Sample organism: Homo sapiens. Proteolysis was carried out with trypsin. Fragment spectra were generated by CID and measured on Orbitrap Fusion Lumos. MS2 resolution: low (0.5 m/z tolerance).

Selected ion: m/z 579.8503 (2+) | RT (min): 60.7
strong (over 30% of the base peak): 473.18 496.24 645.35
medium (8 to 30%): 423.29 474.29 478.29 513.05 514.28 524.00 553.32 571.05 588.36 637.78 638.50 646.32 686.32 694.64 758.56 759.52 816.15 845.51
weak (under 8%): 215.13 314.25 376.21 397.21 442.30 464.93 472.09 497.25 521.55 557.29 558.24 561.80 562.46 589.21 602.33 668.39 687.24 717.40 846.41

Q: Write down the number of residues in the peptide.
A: Residues: 9.

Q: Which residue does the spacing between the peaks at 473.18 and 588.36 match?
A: The difference is 115.18, which corresponds to aspartate (D), residue mass 115.03.

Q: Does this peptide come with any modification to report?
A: Yes. Reportable: a TMT 6/10/11-plex tag on K9.

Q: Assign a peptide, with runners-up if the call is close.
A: TIVSIGDPK[TMT6plex]
Confidence in the match: 0.99

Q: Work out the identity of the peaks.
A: b(2) 215.13, b(3) 314.25, y(1) 376.21, y(6)^2 423.29, y(2) 473.18, y(2) 13C 474.29, b(5)-18 496.24, b(5)-18 13C 497.25, b(5) 514.28, b(6)-18 553.32, precursor-18^2 571.05, y(3) 588.36, y(3) 13C 589.21, y(4) 645.35, y(4) 13C 646.32, b(7)-18 668.39, b(7) 686.32, b(7) 13C 687.24, y(5) 758.56, y(6) 845.51, y(6) 13C 846.41

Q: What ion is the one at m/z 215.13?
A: m/z 215.13 is assigned as b(2), that is, the first 2 residues (TI), charge 1+.